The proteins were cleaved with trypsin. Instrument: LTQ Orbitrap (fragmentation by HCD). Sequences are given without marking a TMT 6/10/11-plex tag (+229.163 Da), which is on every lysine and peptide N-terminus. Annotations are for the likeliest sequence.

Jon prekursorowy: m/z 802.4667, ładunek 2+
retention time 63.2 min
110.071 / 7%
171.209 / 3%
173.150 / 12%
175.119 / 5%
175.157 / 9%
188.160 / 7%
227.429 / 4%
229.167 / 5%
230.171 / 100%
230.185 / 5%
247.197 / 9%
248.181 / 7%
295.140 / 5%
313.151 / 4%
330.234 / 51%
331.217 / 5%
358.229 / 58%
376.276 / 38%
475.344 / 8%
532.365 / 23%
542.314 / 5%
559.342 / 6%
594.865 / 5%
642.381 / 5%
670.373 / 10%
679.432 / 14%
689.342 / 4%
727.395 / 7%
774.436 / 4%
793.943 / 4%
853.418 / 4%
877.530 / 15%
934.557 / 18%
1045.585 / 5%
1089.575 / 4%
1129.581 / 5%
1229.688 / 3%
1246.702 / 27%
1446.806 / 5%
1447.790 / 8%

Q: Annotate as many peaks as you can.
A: 376.276 y_1+, 475.344 y_2+, 532.365 y_3+, 679.432 y_4+, 877.530 y_6+, 934.557 y_7+, 1246.702 y_10+, 358.229 b_1+, 542.314 b_3+, 670.373 b_4+, 727.395 b_5+, 1129.581 b_9+, 1045.585 y_8-NH3+, 330.234 a_1+, 642.381 a_4+, 295.140 internal-PSQ-H2O, 313.151 internal-PSQ, 230.171 intact tag

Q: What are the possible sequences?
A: QPSQGPTFGVK, probability 0.99

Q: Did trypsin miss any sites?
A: It has none.

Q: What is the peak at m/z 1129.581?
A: m/z 1129.581, ion b_9+, the first 9 residues (QPSQGPTFG), charge 1+.

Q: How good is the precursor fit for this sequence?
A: theoretical_mz=802.4640; error=+3.3 ppm.

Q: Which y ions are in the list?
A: y1, y2, y3, y4, y6, y7 and y10.